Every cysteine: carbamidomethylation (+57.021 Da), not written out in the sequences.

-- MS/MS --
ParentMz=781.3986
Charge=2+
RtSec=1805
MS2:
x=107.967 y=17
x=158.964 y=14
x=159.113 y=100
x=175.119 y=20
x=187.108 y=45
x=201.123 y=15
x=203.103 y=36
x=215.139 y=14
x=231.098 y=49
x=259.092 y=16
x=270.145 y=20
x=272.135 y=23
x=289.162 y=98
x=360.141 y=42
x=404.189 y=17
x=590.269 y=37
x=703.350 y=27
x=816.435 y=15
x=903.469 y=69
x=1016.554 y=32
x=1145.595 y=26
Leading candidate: SVTEEISIIWDNR
Reliability: 50%
Also possible: SVTEEISLIWDNR (confidence 50%)
Leucine and isoleucine cannot be told apart here.
Peak annotations for the leading candidate: y1 at 175.119 | y2 at 289.162 | y3 at 404.189 | y4 at 590.269 | y5 at 703.350 | y6 at 816.435 | y7 at 903.469 | y8 at 1016.554 | y9 at 1145.595 | b2 at 187.108 | y2-NH3 at 272.135 | b3-H2O at 270.145 | a2 at 159.113 | VT internal at 201.123 | TE-CO internal at 203.103 | TE internal at 231.098 | EE internal at 259.092 | TEE internal at 360.141

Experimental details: The peptides result from digestion with trypsin. Run on Q Exactive.